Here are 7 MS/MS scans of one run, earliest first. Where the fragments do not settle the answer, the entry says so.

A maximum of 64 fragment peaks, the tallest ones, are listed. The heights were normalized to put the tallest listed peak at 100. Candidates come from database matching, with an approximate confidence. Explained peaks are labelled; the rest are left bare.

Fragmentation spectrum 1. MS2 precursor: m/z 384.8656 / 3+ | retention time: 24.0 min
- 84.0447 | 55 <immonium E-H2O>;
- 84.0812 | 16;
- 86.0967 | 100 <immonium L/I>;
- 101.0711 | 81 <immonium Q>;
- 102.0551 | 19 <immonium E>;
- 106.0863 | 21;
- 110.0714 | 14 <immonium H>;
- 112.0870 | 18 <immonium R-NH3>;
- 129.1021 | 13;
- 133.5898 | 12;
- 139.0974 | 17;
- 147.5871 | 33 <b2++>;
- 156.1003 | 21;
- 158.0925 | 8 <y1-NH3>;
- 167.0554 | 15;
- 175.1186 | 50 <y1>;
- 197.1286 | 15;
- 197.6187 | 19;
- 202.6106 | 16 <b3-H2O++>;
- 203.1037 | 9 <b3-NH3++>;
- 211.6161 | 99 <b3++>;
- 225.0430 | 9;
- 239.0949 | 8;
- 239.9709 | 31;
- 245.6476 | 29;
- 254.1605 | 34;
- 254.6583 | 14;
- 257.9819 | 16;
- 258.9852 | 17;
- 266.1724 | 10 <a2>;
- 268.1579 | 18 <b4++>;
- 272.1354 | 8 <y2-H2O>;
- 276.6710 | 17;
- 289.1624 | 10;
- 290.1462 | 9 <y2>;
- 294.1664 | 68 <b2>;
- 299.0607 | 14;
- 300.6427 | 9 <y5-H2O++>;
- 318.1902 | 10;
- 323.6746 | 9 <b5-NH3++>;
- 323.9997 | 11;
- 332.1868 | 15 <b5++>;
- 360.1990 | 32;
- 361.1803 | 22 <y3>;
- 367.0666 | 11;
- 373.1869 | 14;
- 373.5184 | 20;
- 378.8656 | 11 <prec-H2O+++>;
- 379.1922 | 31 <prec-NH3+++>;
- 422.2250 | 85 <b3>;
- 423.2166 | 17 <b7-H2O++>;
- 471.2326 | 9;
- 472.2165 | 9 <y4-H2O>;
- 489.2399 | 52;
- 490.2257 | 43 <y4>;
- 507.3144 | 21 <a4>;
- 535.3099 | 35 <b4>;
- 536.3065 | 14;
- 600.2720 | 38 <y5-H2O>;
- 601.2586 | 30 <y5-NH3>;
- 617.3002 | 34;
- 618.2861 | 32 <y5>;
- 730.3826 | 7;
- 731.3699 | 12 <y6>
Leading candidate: RHQLQEAN[Deamidated]R - 0.80; else RHQLQ[Deamidated]EANR - 0.10
These differ only in where the modification sits.
Measured neutral mass: 1151.575 Da

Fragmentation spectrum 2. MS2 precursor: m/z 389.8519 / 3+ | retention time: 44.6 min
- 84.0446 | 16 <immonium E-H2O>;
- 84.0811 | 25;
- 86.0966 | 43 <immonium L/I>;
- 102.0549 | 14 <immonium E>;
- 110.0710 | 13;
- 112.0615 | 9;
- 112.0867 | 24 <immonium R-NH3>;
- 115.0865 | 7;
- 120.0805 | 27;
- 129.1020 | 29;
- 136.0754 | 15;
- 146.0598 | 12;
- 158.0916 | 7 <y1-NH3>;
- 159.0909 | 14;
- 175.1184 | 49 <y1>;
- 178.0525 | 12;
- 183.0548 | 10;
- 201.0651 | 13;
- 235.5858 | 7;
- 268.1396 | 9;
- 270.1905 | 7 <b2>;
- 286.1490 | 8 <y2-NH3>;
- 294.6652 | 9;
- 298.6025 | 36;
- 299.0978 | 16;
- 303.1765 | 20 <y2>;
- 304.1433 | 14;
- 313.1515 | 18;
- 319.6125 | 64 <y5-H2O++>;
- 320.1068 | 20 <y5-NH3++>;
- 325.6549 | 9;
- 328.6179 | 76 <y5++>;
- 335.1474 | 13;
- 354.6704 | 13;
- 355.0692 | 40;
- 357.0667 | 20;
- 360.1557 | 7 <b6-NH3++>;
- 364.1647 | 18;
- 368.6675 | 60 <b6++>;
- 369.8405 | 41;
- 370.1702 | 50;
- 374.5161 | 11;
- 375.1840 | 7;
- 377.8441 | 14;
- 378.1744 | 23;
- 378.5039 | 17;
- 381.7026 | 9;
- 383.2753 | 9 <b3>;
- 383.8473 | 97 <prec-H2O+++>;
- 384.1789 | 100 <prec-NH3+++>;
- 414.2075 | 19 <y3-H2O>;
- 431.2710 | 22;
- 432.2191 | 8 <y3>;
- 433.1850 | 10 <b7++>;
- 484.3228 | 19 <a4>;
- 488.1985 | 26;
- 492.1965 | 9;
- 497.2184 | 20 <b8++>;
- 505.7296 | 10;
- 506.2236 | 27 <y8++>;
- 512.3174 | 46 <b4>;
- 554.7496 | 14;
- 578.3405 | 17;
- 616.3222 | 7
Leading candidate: RLLEGEEQR with a calcium ion in place of two protons (+37.947 Da); the site is not settled - 0.90
Measured neutral mass: 1166.534 Da

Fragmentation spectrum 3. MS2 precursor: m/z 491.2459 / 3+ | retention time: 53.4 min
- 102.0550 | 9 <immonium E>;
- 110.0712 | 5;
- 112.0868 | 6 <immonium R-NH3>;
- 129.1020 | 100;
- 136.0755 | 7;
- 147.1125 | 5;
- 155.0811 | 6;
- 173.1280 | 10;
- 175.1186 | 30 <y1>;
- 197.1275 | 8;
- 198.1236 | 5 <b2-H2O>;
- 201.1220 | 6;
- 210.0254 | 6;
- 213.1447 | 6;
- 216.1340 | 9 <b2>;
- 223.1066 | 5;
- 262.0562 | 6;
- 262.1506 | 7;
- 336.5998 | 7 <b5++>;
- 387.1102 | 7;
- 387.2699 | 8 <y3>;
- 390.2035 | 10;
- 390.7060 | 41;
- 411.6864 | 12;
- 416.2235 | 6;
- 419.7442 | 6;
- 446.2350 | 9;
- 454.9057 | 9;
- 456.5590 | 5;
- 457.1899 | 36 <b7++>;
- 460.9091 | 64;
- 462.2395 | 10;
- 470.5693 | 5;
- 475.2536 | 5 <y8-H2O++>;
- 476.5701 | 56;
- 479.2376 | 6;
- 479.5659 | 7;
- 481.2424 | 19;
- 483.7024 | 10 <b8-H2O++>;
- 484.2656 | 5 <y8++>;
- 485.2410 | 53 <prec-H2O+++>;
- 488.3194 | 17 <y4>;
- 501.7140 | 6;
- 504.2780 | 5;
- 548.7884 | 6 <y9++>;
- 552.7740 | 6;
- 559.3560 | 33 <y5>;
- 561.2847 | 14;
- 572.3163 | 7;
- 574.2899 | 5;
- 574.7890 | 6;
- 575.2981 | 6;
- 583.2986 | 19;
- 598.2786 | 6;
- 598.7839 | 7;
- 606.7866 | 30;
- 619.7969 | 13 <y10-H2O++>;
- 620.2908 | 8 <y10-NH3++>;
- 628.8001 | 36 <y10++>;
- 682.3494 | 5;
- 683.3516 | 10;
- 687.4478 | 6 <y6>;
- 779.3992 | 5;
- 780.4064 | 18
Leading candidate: SKC[Carbamidomethyl]EEIKATVIR + a calcium ion in place of two protons (+37.947 Da) (site open) - 0.90
Measured neutral mass: 1470.716 Da

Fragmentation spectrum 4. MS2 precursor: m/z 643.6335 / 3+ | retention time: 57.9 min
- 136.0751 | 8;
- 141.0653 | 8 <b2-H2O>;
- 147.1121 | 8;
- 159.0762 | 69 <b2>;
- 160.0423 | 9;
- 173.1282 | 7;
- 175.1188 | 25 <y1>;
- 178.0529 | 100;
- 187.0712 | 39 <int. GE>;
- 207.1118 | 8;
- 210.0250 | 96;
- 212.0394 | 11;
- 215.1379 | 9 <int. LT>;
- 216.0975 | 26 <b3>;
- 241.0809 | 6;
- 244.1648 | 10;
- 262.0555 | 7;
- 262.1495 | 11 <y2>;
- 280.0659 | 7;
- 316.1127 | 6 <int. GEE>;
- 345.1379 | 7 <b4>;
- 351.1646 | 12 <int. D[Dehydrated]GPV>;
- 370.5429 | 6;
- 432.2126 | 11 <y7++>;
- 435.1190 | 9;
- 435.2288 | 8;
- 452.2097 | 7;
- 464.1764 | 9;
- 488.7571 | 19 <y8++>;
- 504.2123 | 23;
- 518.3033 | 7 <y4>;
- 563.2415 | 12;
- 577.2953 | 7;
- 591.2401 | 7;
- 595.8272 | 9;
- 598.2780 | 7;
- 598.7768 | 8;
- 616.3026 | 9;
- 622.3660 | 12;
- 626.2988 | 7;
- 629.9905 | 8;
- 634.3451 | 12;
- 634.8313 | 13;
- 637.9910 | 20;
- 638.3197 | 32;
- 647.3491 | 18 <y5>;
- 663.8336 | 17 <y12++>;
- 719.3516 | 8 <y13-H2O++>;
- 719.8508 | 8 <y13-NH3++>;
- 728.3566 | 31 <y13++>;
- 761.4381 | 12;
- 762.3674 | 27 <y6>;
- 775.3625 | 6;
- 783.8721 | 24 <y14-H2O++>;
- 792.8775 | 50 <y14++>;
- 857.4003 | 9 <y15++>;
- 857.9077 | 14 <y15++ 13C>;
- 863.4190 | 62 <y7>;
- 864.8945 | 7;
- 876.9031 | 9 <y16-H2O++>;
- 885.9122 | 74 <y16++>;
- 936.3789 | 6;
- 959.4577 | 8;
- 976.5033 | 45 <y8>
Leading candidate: SAGEEED[Dehydrated]GPVLTDEQKSR - 0.85
Bonds covered: 12 of 17
Measured neutral mass: 1927.879 Da
Stretches of unproven order: S1-A2, D7-V10, Q15-K16

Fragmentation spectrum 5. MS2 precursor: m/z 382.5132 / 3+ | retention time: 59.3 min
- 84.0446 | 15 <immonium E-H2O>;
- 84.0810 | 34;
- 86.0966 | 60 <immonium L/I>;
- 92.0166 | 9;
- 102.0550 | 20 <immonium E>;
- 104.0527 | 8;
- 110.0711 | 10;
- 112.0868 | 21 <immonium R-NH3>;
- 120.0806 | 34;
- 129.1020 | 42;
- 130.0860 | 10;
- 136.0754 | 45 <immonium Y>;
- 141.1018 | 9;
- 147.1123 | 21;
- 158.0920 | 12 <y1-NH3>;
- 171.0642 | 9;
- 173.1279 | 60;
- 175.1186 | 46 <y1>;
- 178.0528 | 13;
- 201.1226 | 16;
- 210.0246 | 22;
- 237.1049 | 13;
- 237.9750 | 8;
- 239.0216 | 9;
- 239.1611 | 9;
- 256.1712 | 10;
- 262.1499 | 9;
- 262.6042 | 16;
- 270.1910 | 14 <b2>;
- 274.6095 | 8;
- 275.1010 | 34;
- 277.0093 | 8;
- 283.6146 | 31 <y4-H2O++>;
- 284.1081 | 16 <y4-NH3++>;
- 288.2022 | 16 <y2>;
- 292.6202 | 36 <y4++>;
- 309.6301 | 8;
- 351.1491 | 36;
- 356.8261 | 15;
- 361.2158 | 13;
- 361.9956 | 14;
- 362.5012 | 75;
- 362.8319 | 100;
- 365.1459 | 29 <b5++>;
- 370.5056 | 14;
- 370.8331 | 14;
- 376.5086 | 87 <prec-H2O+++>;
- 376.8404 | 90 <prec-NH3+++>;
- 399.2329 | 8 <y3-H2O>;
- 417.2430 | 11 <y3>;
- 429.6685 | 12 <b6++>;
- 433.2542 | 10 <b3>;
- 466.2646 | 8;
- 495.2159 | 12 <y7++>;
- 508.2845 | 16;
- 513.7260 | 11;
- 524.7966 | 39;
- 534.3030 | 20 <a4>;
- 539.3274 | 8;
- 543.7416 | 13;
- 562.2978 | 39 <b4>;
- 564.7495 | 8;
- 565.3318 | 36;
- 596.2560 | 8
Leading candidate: RLYEEEIR plus a calcium ion in place of two protons (+37.947 Da), site not determined - 0.90
Measured neutral mass: 1144.518 Da

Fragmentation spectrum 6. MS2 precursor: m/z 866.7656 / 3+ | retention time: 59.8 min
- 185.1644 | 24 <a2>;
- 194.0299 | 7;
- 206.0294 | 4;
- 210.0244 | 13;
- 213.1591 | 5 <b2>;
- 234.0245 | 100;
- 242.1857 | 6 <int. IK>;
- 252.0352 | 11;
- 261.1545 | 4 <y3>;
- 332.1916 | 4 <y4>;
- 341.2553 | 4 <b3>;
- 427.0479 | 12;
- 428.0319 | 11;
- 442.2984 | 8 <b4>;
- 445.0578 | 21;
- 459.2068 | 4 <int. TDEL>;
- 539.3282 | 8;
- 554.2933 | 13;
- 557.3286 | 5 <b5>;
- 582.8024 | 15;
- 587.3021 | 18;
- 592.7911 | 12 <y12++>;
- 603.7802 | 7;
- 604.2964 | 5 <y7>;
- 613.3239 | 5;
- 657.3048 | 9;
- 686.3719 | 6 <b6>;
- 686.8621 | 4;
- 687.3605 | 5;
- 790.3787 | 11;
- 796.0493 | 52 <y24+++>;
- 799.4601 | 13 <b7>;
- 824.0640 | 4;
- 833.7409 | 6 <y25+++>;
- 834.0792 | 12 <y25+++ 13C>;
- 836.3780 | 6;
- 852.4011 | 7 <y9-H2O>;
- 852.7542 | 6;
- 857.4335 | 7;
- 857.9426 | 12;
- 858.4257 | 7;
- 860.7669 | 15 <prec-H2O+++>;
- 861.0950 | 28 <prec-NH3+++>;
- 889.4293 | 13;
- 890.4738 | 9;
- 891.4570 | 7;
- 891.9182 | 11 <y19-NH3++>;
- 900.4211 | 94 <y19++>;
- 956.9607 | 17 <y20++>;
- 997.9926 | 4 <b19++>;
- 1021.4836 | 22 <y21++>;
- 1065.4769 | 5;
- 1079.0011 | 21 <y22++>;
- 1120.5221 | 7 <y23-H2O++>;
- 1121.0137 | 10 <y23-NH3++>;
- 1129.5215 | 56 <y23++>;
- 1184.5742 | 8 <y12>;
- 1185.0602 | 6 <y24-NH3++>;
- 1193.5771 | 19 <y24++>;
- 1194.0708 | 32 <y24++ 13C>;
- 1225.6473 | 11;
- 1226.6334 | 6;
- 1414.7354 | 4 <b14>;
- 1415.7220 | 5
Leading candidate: VIKTDELPAAAPADSAREHGSQAGGK, carrying a sodium ion in place of a proton (+21.982 Da) at an undetermined site - 0.40
Measured neutral mass: 2597.275 Da

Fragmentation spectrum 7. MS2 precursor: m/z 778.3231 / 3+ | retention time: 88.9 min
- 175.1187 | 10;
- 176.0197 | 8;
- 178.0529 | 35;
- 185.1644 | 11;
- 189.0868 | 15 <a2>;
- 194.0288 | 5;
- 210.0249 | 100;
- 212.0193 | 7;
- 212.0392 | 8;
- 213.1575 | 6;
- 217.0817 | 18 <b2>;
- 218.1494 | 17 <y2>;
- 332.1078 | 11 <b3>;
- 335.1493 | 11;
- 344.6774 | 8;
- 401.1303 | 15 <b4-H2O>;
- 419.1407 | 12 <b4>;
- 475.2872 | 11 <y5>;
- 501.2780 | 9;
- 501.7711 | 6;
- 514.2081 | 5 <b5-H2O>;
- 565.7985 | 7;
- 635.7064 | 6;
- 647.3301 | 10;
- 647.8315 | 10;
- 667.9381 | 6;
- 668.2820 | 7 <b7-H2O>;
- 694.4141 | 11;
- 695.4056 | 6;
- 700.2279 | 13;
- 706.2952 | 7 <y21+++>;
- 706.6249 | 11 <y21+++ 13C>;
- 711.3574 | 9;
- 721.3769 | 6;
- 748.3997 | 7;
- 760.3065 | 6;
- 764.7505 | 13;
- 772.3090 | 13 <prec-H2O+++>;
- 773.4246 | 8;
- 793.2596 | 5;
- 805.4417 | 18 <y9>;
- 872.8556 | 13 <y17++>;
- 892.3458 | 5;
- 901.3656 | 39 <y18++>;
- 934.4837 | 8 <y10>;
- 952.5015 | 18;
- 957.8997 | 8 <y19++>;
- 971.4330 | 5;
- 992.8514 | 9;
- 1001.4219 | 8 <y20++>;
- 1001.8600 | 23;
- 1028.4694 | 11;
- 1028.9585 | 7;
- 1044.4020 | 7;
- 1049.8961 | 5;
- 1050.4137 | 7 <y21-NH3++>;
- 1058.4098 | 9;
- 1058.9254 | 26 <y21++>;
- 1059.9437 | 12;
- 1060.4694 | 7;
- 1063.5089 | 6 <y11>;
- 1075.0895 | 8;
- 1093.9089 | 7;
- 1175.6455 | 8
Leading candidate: SEDSIGPEAGC[Carbamidomethyl]EEEGSSVSGLAK with a potassium ion in place of a proton (+37.956 Da); the site is not settled - 0.40
Measured neutral mass: 2331.947 Da

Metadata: Species listed for the study: Homo sapiens and Mus musculus. Proteolysis: trypsin. The mass spectrometer was Q Exactive.